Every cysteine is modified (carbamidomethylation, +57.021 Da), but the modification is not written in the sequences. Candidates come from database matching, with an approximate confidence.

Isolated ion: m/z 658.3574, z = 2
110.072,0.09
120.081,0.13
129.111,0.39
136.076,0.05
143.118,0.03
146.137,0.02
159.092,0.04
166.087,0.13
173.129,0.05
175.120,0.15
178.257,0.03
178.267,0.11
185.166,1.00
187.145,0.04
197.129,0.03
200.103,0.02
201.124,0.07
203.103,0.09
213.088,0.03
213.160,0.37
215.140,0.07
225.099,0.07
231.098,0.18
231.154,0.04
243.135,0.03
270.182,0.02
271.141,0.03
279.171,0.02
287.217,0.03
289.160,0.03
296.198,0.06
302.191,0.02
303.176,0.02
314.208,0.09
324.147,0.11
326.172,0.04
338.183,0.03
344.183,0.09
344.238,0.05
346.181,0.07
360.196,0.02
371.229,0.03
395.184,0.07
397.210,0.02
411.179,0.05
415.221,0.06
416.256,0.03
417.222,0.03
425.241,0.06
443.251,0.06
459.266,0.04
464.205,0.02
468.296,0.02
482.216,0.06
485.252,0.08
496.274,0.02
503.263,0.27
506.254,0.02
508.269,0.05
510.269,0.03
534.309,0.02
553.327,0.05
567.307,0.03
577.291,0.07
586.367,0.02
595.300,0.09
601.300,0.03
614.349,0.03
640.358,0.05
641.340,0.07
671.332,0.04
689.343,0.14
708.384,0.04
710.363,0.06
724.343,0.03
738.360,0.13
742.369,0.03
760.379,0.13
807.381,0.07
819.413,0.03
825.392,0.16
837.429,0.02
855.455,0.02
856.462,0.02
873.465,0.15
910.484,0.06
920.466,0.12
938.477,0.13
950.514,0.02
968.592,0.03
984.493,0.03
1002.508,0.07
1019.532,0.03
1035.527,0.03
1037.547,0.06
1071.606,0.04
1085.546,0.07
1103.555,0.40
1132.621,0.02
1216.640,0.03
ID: VITELAWHSLF
How sure: firm
Modified residues: none
Elemental formula: C64H94N14O16
Explained intensity: 64%
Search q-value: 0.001
Source protein: Phosphoenolpyruvate carboxykinase (ATP) (pckA, Q2KE66)
Protein positions: 126-136
Organism: Rhizobium etli
Observed mass: 1314.700 Da
Termini: one end was not made by the enzyme
Annotated peaks:
110.072 immonium H
120.081 immonium F
159.092 immonium W
166.087 y1+
173.129 internal-SL-CO
185.166 a2+
187.145 internal-IT-CO
197.129 internal-IT-H2O
201.124 internal-SL
203.103 internal-TE-CO
213.088 internal-TE-H2O
213.160 b2+
215.140 internal-IT
225.099 internal-HS
231.098 internal-TE
243.135 internal-EL
279.171 y2+
296.198 b3-H2O+
314.208 b3+
324.147 internal-WH
326.172 internal-ITE-H2O
338.183 internal-HSL
344.183 internal-ITE
395.184 internal-AWH
411.179 internal-WHS
415.221 internal-TELA
425.241 b4-H2O+
443.251 b4+
482.216 internal-AWHS
485.252 y4-H2O+
503.263 y4+
508.269 internal-LAWH
510.269 b9-H2O++
671.332 y5-H2O+
689.343 y5+
742.369 y6-H2O+
760.379 y6+
855.455 y7-H2O+
856.462 y7-H2O+ iso1
873.465 y7+
950.514 b8+
984.493 y8-H2O+
1002.508 y8+
1019.532 b9-H2O+
1037.547 b9+
1085.546 y9-H2O+
1103.555 y9+
1132.621 b10-H2O+
1216.640 y10+

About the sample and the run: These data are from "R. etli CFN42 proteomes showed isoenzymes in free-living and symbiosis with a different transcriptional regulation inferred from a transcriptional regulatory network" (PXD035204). Material from Rhizobium etli CFN 42 was analysed. Sample conditions: strain: CFN42; material: free-living cells; setting: free-living culture; time: 6 h growth; medium: minimal medium with ammonium chloride and succinate. The digestion used trypsin. Peptides were fragmented with HCD and the spectra were recorded on LTQ.